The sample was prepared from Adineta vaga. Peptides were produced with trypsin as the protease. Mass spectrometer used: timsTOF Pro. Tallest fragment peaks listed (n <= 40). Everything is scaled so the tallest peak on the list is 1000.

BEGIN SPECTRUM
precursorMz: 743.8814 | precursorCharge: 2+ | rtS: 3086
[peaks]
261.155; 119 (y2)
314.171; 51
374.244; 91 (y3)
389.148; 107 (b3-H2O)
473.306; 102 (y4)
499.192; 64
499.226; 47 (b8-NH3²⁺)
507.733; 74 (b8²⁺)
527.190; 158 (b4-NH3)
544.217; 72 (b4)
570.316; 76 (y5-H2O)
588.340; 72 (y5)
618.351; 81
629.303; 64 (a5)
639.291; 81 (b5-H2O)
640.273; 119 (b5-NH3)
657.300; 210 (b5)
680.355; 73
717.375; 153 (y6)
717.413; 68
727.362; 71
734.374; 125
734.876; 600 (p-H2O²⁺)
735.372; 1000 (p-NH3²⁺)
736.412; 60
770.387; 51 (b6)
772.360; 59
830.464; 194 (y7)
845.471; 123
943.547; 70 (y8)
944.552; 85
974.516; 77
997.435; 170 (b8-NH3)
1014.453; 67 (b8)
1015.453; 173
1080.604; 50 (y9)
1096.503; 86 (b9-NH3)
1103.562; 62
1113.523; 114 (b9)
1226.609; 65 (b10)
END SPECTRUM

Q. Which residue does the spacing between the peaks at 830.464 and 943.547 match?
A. The separation is 113.083, consistent with leucine or isoleucine (L/I) at residue mass 113.084.

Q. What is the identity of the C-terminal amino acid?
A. K = lysine.

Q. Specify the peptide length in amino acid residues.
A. Its length is 12 residues.

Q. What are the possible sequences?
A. QYDHIIQ(+0.98)DVINK, firm

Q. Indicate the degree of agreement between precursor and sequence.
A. A theoretical m/z of 743.8805 puts the error at +1.3 ppm.

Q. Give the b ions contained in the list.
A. b4, b5, b6, b8, b9 and b10.

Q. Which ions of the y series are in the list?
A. y2, y3, y4, y5, y6, y7, y8 and y9.